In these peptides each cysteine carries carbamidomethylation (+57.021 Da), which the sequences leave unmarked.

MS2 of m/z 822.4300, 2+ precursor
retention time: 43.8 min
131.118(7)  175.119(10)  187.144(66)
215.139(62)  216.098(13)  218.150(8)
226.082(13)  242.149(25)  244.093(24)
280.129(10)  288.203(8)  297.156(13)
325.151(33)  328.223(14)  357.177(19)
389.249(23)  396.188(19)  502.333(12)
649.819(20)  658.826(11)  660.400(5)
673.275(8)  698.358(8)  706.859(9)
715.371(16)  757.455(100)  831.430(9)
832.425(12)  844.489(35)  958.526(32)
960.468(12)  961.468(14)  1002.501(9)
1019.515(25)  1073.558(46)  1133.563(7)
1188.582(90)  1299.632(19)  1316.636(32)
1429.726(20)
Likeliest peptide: TILQDDNSPGTLTLR
Estimated probability: 0.99
Mods: none; Mass error: -4.4 ppm; Neutral mass: 1642.845 Da; Residues whose order the peaks leave open: T1-I2, G10-T11
Fragment annotation:
131.118(7)(?)  175.119(10)(y1)  187.144(66)(a2)
215.139(62)(b2)  216.098(13)(internal QD-CO)  218.150(8)(?)
226.082(13)(?)  242.149(25)(internal LQ)  244.093(24)(internal QD)
280.129(10)(?)  288.203(8)(y2)  297.156(13)(?)
325.151(33)(?)  328.223(14)(b3)  357.177(19)(internal LQD)
389.249(23)(y3)  396.188(19)(?)  502.333(12)(y4)
649.819(20)(y12-H2O(2+))  658.826(11)(y12(2+))  660.400(5)(y6)
673.275(8)(?)  698.358(8)(?)  706.859(9)(y13-NH3(2+))
715.371(16)(y13(2+))  757.455(100)(y7)  831.430(9)(?)
832.425(12)(?)  844.489(35)(y8)  958.526(32)(y9)
960.468(12)(?)  961.468(14)(?)  1002.501(9)(?)
1019.515(25)(?)  1073.558(46)(y10)  1133.563(7)(?)
1188.582(90)(y11)  1299.632(19)(?)  1316.636(32)(y12)
1429.726(20)(y13)

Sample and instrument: This sample is of Homo sapiens origin. Which fragmentation method? HCD.